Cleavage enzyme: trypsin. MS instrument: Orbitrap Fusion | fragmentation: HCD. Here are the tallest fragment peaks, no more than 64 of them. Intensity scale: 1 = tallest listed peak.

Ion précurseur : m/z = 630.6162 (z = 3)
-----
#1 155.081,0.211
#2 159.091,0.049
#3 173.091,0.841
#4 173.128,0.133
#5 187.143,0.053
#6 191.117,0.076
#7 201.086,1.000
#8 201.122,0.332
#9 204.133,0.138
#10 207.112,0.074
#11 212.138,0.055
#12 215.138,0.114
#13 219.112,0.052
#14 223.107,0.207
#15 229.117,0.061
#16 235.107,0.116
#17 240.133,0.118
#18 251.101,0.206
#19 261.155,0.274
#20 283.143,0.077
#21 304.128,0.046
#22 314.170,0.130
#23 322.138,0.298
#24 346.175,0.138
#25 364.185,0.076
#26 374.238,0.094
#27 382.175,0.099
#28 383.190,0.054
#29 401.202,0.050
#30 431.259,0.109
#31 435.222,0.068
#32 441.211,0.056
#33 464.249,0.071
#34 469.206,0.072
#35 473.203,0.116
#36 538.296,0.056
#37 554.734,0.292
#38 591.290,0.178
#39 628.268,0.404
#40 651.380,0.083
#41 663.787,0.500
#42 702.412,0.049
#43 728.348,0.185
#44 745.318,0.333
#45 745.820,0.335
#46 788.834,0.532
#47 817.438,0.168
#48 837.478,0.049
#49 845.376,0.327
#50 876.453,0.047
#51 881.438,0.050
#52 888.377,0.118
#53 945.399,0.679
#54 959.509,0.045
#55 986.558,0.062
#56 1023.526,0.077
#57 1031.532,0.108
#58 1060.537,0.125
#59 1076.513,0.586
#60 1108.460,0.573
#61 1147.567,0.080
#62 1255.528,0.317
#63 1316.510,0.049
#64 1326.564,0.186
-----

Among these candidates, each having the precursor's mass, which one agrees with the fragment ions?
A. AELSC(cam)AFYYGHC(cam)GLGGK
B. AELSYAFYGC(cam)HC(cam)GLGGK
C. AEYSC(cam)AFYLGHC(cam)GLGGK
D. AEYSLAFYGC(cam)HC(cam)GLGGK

B = AELSYAFYGC(cam)HC(cam)GLGGK.

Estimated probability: 99%
Peak identities: a2 (173.091), internal LS-CO (173.128), internal AF-CO (191.117), b2 (201.086), internal LS (201.122), y2 (204.133), internal YA-CO (207.112), internal AF (219.112), internal SY-CO (223.107), internal YA (235.107), internal SY (251.101), y3 (261.155), internal SYA-H2O (304.128), b3 (314.170), internal SYA (322.138), internal LSY-H2O (346.175), internal LSY (364.185), y4 (374.238), internal YAF (382.175), b4-H2O (383.190), b4 (401.202), y5 (431.259), internal LSYA (435.222), internal SYAF (469.206), y9(2+) (473.203), y10(2+) (554.734), y6 (591.290), y11(2+) (628.268), y12(2+) (663.787), y7 (728.348), y13(2+) (745.318), y13(2+) 13C (745.820), y14(2+) (788.834), y15(2+) (845.376), y8 (888.377), y9 (945.399), y10 (1108.460), y11 (1255.528), y12 (1326.564)